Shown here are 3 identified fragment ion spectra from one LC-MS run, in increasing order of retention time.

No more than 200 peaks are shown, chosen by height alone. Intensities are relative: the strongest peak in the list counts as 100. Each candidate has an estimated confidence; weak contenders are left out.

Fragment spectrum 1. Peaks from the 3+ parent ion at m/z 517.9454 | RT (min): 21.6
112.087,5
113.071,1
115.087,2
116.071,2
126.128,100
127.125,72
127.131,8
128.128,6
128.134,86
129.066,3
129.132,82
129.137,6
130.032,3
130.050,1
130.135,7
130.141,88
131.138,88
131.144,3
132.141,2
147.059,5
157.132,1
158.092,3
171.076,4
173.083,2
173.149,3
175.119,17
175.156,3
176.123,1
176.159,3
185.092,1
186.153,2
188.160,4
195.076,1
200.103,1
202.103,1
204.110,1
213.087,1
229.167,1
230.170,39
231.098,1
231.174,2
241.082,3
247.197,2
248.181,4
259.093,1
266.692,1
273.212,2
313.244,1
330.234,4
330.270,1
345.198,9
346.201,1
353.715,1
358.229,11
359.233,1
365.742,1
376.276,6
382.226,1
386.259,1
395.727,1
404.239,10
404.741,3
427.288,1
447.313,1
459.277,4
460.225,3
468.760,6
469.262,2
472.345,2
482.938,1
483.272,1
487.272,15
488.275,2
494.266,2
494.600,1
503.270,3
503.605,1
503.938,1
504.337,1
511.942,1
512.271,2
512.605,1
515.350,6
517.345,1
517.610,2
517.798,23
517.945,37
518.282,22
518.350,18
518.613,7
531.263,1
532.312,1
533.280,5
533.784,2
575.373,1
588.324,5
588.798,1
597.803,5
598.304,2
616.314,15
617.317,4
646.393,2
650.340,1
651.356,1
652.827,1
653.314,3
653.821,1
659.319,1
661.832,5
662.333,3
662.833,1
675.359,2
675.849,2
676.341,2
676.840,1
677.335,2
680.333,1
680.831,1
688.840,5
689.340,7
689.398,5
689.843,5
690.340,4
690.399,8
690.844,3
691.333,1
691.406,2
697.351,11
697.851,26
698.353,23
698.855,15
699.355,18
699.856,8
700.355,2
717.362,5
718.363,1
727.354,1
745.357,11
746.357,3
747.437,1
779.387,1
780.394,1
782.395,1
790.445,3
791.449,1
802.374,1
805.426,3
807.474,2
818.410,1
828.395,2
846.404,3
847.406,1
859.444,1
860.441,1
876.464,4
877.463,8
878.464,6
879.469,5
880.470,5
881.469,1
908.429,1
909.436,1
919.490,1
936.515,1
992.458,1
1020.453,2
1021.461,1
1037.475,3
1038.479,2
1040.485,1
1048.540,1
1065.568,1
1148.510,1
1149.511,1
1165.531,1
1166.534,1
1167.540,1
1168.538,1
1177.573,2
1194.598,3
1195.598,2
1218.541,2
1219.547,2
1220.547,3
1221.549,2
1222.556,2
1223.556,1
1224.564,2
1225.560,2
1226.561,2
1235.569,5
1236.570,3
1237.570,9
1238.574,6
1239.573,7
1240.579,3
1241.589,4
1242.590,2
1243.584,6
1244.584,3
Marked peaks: {"175.12": "y1 +R", "266.69": "y2++ +K[+229.1629]", "353.72": "y3++ +C[+71.0371]", "807.47": "y4 +T", "404.24": "y4++", "936.52": "y5 +E", "468.76": "y5++", "533.28": "y6++ +E", "1194.60": "y7 +E", "597.80": "y7++", "358.23": "b1 +[+229.1629]-Q", "487.27": "b2 +E", "616.31": "b3 +E", "745.36": "b4 +E", "846.40": "b5 +T", "1020.45": "b6 +C[+71.0371]", "158.09": "y1-NH3", "515.35": "y2-NH3", "689.40": "y3-NH3", "790.45": "y4-NH3", "395.73": "y4-NH3++", "919.49": "y5-NH3", "1177.57": "y7-NH3", "588.80": "y7-H2O++", "828.40": "b5-H2O", "330.23": "a1", "459.28": "a2", "588.32": "a3", "717.36": "a4", "818.41": "a5", "992.46": "a6", "511.94": "precursor-H2O+++", "512.27": "precursor-NH3+++", "517.95": "precursor+++", "112.09": "R-NH3 immonium", "230.17": "intact tag", "126.13": "tag reporter", "127.13": "tag reporter", "127.13": "tag reporter", "128.13": "tag reporter", "128.13": "tag reporter", "129.13": "tag reporter", "129.14": "tag reporter", "130.14": "tag reporter", "130.14": "tag reporter", "131.14": "tag reporter", "131.14": "tag reporter", "132.14": "tag reporter iso1", "176.12": "y1 iso1", "231.17": "intact tag iso1", "359.23": "b1 iso1", "404.74": "y4++ iso1", "469.26": "y5++ iso1", "488.28": "b2 iso1", "512.61": "precursor-NH3+++ iso1", "518.28": "precursor+++ iso1", "518.61": "precursor+++ iso2", "533.78": "y6++ iso1", "598.30": "y7++ iso1", "617.32": "b3 iso1", "718.36": "a4 iso1", "746.36": "b4 iso1", "791.45": "y4-NH3 iso1", "847.41": "b5 iso1", "1021.46": "b6 iso1", "1195.60": "y7 iso1"}
Best candidate: [+229.1629]-QEEETC[+71.0371]K[+229.1629]R (0.90)

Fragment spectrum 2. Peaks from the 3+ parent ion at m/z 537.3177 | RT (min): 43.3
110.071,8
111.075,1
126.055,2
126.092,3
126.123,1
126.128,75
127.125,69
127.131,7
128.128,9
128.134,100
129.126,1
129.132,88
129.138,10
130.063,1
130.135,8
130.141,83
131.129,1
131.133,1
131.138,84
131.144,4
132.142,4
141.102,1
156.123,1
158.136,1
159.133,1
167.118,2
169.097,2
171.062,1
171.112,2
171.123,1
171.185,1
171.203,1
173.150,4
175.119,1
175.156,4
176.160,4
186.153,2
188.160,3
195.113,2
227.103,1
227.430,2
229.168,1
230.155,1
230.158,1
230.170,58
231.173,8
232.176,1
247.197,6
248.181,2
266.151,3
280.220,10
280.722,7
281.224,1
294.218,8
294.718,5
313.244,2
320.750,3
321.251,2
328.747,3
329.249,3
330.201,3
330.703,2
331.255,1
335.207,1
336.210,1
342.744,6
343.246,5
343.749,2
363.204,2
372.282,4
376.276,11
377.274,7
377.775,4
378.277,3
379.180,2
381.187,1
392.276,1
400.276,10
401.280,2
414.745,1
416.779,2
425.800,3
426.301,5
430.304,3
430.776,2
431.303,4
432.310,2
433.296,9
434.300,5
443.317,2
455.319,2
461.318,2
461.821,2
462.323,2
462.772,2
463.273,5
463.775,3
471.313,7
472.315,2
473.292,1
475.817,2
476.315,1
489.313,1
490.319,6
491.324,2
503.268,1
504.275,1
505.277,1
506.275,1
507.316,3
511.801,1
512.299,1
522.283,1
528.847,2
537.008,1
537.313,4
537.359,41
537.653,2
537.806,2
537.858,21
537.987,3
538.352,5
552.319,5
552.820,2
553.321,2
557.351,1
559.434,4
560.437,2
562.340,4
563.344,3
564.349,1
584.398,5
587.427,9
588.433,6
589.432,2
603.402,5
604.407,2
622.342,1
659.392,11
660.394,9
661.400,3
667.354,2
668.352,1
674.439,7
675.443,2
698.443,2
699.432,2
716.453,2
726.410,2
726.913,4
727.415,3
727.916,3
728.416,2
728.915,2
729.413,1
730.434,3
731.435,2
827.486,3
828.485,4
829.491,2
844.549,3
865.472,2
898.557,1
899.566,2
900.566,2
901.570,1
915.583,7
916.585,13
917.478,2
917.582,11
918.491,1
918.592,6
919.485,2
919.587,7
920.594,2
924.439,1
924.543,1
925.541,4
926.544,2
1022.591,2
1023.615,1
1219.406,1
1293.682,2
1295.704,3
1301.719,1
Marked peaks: {"376.28": "y1 +K[+229.1629]", "507.32": "y2 +M", "622.34": "y3 +D", "924.44": "y5 +C[+71.0371]Q", "587.43": "b1 +[+229.1629]-K[+229.1629]", "294.22": "b1++", "430.78": "b3++ +VC[+71.0371]", "552.32": "b5++ +QD", "559.43": "a1", "537.31": "precursor+++", "230.17": "intact tag", "126.12": "tag reporter", "126.13": "tag reporter", "127.13": "tag reporter", "127.13": "tag reporter", "128.13": "tag reporter", "128.13": "tag reporter", "129.13": "tag reporter", "129.13": "tag reporter", "129.14": "tag reporter", "130.14": "tag reporter", "130.14": "tag reporter", "131.13": "tag reporter", "131.14": "tag reporter", "131.14": "tag reporter", "132.14": "tag reporter iso1", "231.17": "intact tag iso1", "232.18": "intact tag iso2", "294.72": "b1++ iso1", "537.65": "precursor+++ iso1", "537.99": "precursor+++ iso2", "552.82": "b5++ iso1", "553.32": "b5++ iso2", "560.44": "a1 iso1", "588.43": "b1 iso1", "589.43": "b1 iso2"}
Best candidate: [+229.1629]-K[+229.1629]VC[+71.0371]QDMK[+229.1629] (0.90)

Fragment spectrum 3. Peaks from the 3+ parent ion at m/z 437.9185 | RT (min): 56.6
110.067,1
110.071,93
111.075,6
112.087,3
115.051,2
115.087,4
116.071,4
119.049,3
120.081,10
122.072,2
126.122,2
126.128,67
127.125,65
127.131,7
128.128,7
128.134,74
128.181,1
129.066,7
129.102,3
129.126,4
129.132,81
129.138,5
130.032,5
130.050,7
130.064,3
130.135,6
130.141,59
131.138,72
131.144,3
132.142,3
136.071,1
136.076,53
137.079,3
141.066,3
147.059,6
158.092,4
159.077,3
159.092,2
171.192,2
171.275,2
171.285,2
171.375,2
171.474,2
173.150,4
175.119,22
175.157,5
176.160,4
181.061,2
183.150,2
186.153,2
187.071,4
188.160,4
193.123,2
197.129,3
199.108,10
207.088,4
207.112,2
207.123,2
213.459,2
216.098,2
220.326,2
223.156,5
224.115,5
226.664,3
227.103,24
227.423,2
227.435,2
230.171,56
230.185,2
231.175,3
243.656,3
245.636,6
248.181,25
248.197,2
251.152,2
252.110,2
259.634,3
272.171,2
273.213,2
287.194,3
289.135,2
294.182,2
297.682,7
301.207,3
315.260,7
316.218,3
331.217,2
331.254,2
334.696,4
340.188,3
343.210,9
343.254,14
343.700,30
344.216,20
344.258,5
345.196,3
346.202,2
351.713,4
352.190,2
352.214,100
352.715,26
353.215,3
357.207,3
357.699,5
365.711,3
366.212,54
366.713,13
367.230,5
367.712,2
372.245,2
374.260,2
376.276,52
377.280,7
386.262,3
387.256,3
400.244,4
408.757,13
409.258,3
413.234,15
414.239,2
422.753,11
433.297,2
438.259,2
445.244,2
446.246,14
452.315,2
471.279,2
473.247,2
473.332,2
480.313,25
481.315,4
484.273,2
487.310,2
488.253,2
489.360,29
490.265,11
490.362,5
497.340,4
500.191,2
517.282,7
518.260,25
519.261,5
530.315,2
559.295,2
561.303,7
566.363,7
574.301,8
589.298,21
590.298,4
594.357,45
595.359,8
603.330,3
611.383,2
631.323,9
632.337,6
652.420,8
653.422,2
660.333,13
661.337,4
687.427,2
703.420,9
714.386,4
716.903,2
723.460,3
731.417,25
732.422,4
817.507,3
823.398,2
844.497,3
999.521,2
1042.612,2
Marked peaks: {"376.28": "y1 +K[+229.1629]", "489.36": "y2 +L", "652.42": "y3 +Y", "723.46": "y4 +A", "344.22": "b1 +[+229.1629]-N", "518.26": "b2 +C[+71.0371]", "589.30": "b3 +A", "660.33": "b4 +A", "823.40": "b5 +Y", "316.22": "a1", "490.27": "a2", "561.30": "a3", "632.34": "a4", "136.08": "Y immonium", "230.17": "intact tag", "126.12": "tag reporter", "126.13": "tag reporter", "127.13": "tag reporter", "127.13": "tag reporter", "128.13": "tag reporter", "128.13": "tag reporter", "129.13": "tag reporter", "129.13": "tag reporter", "129.14": "tag reporter", "130.14": "tag reporter", "130.14": "tag reporter", "131.14": "tag reporter", "131.14": "tag reporter", "132.14": "tag reporter iso1", "137.08": "Y immonium iso1", "231.18": "intact tag iso1", "377.28": "y1 iso1", "490.36": "y2 iso1", "519.26": "b2 iso1", "590.30": "b3 iso1", "653.42": "y3 iso1", "661.34": "b4 iso1"}
Best candidate: [+229.1629]-NC[+71.0371]AAYLK[+229.1629] (0.90)

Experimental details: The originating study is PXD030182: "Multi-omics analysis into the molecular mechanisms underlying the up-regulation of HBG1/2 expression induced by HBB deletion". The analysed material came from Homo sapiens. Sample conditions: strain: HUDEP2; material: cells; mixed conditions: wild type and HBB knockout. Proteins were subjected to digestion with trypsin. The spectra come from LTQ Orbitrap, and fragmentation was by HCD.